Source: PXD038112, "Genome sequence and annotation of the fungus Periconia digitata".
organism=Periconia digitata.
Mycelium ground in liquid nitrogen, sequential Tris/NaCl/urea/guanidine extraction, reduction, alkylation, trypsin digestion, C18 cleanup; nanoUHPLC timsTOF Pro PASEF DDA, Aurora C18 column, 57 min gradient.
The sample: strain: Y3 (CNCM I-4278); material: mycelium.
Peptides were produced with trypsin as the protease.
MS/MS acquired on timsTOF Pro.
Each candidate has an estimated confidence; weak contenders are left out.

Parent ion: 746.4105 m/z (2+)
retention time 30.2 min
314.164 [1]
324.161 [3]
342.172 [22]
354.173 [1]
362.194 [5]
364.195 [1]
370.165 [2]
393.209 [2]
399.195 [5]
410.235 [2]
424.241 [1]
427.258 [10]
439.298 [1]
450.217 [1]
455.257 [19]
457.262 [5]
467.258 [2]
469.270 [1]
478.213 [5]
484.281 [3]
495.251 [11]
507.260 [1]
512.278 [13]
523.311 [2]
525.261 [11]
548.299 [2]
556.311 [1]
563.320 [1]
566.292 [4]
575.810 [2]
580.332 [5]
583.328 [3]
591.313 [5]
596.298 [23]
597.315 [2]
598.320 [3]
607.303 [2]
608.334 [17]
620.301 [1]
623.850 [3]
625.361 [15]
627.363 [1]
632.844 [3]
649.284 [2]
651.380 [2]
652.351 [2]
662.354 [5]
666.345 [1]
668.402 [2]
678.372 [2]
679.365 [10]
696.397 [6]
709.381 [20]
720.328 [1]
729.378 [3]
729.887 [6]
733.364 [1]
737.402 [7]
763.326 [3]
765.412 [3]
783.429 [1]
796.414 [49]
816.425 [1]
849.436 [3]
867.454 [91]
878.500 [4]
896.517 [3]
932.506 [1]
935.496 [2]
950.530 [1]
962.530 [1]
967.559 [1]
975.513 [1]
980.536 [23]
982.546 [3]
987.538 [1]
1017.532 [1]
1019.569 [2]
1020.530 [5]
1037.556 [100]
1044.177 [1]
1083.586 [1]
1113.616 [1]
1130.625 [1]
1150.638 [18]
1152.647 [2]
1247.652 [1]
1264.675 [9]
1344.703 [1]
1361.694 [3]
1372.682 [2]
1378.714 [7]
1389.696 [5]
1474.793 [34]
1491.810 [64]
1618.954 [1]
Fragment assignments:
525.261: y4
596.298: y5
709.381: y6
796.414: y7
867.454: y8
980.536: y9
1037.556: y10
1150.638: y11
1264.675: y12
632.844: y12^2
1378.714: y13
342.172: b3
455.257: b4
512.278: b5
625.361: b6
696.397: b7
783.429: b8
896.517: b9
967.559: b10
1130.625: b11
849.436: y8-H2O
962.530: y9-H2O
1020.530: y10-NH3
1247.652: y12-NH3
1361.694: y13-NH3
324.161: b3-H2O
495.251: b5-NH3
608.334: b6-NH3
679.365: b7-NH3
765.412: b8-H2O
878.500: b9-H2O
950.530: b10-NH3
484.281: a5
668.402: a7
737.402: p-H2O^2
1491.810: p
399.195: internal NNLG
Possible identities: {"INNLGIASLAYNTK": "99%"}
Mods: none
Molecular formula: C66H110N18O21
Calculated monoisotopic mass: 1490.8093 Da
Precursor mass error: -1.9 ppm
Explained intensity: 77%
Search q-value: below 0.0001
Protein match: Mitochondrial outer membrane protein porin (PDIGIT_LOCUS11759, A0A9W4XNQ1)
Residues: 253-266
Taxon: Periconia digitata
Neutral mass: 1490.806 Da